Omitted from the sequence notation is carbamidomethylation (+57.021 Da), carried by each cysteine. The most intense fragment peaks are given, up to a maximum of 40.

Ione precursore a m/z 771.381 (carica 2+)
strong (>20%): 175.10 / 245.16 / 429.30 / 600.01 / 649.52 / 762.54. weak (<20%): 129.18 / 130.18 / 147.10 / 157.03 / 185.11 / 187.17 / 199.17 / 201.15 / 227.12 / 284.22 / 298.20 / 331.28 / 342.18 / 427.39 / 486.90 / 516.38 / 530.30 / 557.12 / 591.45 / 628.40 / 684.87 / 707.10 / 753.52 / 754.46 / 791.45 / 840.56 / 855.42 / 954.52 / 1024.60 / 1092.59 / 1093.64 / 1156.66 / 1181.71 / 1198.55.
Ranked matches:
- EDVPEDIVANERR, very strong, 99%
Elemental formula: C63H104N20O25
Explained intensity: 66%
Bond coverage: 7 of 12
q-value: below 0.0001
Source protein: Elongation factor Ts (tsf, A0QVB9)
Species: Mycolicibacterium smegmatis
Precursor neutral mass: 1540.747 Da
Annotation: 157.03 -> y1-H2O | 175.10 -> y1 | 227.12 -> b2-H2O | 245.16 -> b2 | 331.28 -> y2 | 429.30 -> y7++ | 486.90 -> y8++ | 600.01 -> y10++ | 628.40 -> y5-NH3 | 649.52 -> y11++ | 707.10 -> y12++ | 762.54 -> parent-H2O++ | 840.56 -> y7-NH3 | 954.52 -> y8-H2O | 1181.71 -> y10-NH3 | 1198.55 -> y10

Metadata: The sample was taken from Mycolicibacterium smegmatis. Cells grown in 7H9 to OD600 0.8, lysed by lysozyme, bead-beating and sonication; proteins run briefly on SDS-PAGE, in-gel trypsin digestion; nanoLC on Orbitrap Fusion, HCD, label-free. Experimental condition: material: whole cells; medium: Middlebrook 7H9; time: mid-exponential phase (OD600 0.8); genotype: nagA deletion mutant. Digested with trypsin. Run on Orbitrap Fusion. Fragment tolerance: 0.5 m/z.